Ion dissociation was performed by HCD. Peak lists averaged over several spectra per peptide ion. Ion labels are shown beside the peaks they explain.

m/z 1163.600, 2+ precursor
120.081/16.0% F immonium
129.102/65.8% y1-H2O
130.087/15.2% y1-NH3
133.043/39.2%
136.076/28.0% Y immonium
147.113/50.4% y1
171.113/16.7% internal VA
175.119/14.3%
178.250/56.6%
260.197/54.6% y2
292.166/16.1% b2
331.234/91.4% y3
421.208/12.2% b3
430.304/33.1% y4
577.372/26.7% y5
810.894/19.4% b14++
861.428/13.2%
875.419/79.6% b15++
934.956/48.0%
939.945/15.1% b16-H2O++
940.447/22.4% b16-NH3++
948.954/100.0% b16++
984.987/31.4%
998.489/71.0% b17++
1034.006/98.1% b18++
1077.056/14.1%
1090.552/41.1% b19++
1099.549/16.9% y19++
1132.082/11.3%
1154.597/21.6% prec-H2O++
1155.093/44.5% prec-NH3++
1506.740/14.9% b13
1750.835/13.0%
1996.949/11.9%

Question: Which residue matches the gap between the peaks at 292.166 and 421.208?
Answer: The interval measures 129.042 and matches glutamate (E), residue mass 129.043.

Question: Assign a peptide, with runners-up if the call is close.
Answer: {"KYEEEVSLRATAENEFVALK": "99%"}